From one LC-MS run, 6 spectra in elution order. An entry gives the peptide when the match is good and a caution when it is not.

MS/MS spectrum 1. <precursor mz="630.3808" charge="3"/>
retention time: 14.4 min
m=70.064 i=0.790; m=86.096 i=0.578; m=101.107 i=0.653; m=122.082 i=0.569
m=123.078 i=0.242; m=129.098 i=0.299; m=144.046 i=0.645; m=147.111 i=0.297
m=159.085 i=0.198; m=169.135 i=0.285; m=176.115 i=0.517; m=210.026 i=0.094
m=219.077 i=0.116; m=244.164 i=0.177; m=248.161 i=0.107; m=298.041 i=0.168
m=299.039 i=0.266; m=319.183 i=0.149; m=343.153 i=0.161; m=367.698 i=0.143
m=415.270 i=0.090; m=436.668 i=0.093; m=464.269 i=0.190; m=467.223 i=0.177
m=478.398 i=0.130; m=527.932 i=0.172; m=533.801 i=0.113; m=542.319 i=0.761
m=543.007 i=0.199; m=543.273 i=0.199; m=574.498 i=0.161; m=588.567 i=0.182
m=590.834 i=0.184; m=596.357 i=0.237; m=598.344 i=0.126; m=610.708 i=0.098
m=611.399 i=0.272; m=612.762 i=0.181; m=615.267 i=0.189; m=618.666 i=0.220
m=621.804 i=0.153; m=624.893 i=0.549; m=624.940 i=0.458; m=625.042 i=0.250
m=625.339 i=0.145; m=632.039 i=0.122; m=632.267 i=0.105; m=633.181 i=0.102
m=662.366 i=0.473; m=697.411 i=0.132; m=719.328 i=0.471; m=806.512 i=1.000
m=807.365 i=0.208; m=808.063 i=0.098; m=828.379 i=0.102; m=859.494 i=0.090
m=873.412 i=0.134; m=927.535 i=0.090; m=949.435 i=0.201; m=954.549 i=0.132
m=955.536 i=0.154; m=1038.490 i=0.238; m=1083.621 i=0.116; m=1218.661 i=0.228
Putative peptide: KLRNESNLKPVPIVGPK [90%]
PTMs: none; Precursor error: -2.8 ppm; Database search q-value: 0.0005; Order not fixed by the main ion series: K1-E5, S6-L8, V11-G15
Peak labels: 70.064 = imm P, 86.096 = imm L/I, 101.107 = a1, 147.111 = y1, 244.164 = y2, 533.801 = b9-17^2+, 542.319 = b9^2+, 590.834 = b10^2+, 624.893 = y12^2+, 806.512 = y8, 927.535 = a8, 955.536 = b8, 1083.621 = b9

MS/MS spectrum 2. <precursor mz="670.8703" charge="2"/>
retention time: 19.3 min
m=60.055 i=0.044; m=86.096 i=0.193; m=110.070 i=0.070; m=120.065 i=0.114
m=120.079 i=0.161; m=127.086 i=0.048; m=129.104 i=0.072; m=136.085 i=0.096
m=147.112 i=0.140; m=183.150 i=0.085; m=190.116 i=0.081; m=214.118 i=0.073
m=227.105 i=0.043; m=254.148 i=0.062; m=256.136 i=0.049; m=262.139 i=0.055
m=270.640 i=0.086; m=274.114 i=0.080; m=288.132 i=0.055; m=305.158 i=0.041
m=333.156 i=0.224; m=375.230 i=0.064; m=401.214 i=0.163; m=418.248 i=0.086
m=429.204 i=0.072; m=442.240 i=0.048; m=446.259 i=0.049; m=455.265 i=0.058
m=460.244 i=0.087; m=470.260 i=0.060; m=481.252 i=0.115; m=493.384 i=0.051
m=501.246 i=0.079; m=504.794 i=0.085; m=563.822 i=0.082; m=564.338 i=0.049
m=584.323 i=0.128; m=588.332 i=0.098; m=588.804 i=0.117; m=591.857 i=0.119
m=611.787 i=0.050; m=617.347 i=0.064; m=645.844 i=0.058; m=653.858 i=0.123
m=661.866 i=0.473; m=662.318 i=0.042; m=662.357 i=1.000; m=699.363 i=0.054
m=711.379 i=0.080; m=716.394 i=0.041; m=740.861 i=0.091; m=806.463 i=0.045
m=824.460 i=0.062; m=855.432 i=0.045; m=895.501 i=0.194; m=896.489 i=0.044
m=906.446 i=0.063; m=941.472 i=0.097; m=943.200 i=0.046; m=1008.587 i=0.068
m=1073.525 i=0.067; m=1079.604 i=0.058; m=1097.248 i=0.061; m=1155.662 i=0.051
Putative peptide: QGFLALQHAIDK [99%]
PTMs: none; Precursor error: +0.9 ppm; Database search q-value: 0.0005; Order not fixed by the main ion series: Q1-G2, Q7-H8
Peak labels: 86.096 = imm L/I, 110.070 = imm H, 120.079 = imm F, 147.112 = y1, 262.139 = y2, 305.158 = a3, 333.156 = b3, 375.230 = y3, 446.259 = y4, 504.794 = y9^2+, 588.804 = b11-18^2+, 661.866 = parent-18^2+, 662.357 = parent-17^2+, 711.379 = y6, 806.463 = y7-18, 824.460 = y7, 895.501 = y8, 1008.587 = y9, 1079.604 = b10, 1155.662 = y10

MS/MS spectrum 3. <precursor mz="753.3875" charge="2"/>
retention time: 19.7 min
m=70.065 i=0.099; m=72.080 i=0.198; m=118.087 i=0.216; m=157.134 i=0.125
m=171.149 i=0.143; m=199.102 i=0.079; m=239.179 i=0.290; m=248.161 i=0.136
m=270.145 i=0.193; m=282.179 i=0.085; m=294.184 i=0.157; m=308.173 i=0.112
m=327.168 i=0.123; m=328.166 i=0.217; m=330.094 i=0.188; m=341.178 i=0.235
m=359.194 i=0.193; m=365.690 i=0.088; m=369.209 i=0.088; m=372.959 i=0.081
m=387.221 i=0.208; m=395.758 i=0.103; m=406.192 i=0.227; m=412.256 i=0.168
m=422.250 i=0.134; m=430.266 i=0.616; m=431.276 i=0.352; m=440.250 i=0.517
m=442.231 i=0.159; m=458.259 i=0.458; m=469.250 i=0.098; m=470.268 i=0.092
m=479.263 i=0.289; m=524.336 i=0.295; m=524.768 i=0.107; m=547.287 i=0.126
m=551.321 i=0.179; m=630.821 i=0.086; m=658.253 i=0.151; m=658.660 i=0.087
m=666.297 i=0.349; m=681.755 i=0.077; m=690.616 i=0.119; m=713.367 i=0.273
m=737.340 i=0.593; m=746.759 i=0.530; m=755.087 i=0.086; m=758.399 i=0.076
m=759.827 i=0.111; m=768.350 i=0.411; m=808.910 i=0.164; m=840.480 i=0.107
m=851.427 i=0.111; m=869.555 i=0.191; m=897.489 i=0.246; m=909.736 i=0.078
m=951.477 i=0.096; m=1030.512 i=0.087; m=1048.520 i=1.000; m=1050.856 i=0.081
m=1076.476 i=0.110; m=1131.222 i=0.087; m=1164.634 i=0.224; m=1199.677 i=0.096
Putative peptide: VASSLPTLAPYC(+57.02)AR [90%]
PTMs: carbamidomethylation on C12; Precursor error: -6.9 ppm; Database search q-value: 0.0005; Order not fixed by the main ion series: V1-L5, T7-L8, P10-Y11, C12-R14
Peak labels: 70.065 = imm P, 72.080 = imm V, 282.179 = int. LAP, 327.168 = b4-18, 359.194 = int. ASSL, 406.192 = y3, 430.266 = a5, 440.250 = b5-18, 458.259 = b5, 524.768 = y9^2+, 666.297 = y5, 737.340 = y6, 840.480 = b9, 951.477 = y8, 1030.512 = y9-18, 1048.520 = y9

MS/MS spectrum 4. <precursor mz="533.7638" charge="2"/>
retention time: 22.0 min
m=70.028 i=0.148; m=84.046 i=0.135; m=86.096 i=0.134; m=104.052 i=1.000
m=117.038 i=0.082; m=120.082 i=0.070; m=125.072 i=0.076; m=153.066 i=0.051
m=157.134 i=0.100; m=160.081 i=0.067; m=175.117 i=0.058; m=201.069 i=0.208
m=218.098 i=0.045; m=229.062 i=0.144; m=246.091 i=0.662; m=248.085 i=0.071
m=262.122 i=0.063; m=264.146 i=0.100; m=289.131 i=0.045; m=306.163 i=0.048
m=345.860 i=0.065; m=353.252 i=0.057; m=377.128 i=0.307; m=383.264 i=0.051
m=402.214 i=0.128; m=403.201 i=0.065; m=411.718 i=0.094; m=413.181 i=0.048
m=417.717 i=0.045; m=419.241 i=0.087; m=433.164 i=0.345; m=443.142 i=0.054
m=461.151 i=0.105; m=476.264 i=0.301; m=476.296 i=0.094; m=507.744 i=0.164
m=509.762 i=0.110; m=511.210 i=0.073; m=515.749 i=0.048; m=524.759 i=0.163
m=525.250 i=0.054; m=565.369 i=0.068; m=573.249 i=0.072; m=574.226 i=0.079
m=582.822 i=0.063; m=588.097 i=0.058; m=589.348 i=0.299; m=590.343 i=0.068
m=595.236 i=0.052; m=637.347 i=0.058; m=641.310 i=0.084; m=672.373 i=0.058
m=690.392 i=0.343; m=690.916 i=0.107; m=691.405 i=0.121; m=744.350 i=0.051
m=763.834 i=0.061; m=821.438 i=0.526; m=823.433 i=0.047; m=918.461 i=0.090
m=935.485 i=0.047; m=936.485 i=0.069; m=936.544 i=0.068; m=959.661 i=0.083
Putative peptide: MNMTLGLMR [99%]
PTMs: none; Precursor error: -0.3 ppm; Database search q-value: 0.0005; Order not fixed by the main ion series: none
Peak labels: 86.096 = imm L/I, 104.052 = imm M, 175.117 = y1, 218.098 = a2, 229.062 = b2-17, 246.091 = b2, 289.131 = y2-17, 306.163 = y2, 377.128 = b3, 402.214 = y3-17, 403.201 = int. MTLG, 419.241 = y3, 461.151 = b4-17, 476.264 = y4, 524.759 = parent-18^2+, 525.250 = parent-17^2+, 573.249 = b5-18, 574.226 = b5-17, 589.348 = y5, 672.373 = y6-18, 690.392 = y6, 744.350 = b7-17, 821.438 = y7, 918.461 = y8-17, 935.485 = y8

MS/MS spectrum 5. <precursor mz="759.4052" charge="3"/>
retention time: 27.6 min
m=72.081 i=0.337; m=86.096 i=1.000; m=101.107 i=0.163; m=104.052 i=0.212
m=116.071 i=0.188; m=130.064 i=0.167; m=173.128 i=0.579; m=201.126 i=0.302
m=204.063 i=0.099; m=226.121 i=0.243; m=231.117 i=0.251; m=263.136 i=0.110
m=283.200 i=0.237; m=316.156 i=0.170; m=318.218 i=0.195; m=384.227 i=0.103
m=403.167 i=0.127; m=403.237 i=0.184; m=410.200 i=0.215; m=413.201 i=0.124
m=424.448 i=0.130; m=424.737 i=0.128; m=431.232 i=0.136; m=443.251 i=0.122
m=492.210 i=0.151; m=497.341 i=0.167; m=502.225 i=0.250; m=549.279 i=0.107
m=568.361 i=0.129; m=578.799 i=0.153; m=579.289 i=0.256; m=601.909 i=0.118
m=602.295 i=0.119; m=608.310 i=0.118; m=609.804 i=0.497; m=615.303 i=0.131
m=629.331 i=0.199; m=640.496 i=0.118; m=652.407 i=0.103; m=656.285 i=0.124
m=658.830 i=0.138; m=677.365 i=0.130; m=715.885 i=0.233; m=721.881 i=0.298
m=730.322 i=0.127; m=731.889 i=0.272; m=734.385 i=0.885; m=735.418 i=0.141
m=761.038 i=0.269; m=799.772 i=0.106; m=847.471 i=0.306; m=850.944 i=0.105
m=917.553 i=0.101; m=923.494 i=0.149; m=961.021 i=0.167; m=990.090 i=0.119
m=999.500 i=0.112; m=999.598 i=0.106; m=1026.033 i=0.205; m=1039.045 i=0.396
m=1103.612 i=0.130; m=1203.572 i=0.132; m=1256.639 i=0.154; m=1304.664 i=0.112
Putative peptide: TVMVGDRLDTDILLGVTC(+57.02)GLK [90%]
PTMs: carbamidomethylation on C18; Precursor error: +1.0 ppm; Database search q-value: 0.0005; Order not fixed by the main ion series: T1-V2, M3-V4, G5-D11, V16-K21
Peak labels: 72.081 = imm V, 86.096 = imm L/I, 101.107 = imm K, 104.052 = imm M, 173.128 = a2, 201.126 = b2, 403.167 = int. MVGD, 403.237 = a4, 431.232 = b4, 443.251 = int. TDIL, 602.295 = b11^2+, 658.830 = b12^2+, 677.365 = y6, 734.385 = y7, 847.471 = y8, 923.494 = y17^2+, 1203.572 = b11

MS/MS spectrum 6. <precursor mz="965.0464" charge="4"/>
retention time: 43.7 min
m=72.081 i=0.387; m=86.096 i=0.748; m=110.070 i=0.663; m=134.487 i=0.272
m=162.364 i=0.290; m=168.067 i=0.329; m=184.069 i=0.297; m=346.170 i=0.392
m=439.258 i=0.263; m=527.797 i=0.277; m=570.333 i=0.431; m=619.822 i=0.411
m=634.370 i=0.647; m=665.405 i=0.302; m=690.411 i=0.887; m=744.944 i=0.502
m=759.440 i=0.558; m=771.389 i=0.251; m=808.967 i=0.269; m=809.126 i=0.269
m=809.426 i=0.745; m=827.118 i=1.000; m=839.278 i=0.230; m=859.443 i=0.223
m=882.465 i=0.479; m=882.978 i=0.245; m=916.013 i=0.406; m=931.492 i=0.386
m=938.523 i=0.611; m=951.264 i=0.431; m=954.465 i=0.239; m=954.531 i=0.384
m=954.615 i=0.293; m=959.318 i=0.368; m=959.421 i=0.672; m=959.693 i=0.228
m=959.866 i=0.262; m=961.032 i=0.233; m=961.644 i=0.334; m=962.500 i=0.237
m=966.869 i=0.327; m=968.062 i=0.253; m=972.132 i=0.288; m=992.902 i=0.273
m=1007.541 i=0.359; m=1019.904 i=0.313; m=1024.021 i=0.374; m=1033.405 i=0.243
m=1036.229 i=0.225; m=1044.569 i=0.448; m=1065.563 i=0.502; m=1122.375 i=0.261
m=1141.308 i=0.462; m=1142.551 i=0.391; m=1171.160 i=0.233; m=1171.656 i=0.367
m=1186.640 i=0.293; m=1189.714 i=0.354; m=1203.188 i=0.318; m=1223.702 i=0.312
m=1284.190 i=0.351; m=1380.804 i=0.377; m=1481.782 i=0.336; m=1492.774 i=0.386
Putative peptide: TPISDRTLLLGVLHVLDALLVHIEGHLQSLATQQR [60%]
Peak labels: 72.081 = imm V, 86.096 = imm L/I, 110.070 = imm H, 619.822 = y11^2+, 690.411 = b13^2+, 771.389 = b7, 809.426 = y14^2+, 931.492 = y8, 938.523 = b26^3+, 1007.541 = y18^2+, 1044.569 = y9, 1171.160 = y21^2+, 1171.656 = y21^2+ M+1

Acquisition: Organism(s): Equus caballus. Sperm proteins digested with trypsin; peptides separated on an AdvanceBio Peptide Mapping C18 column (65 min acetonitrile gradient) and analysed on an Agilent Q-TOF in positive ESI with auto MS/MS, label-free. Experimental condition: material: spermatozoa; method: reversed-phase UHPLC, positive ESI, Q-TOF, auto MS/MS, label-free. Digestion of the proteins employed trypsin. Fragmentation = CID.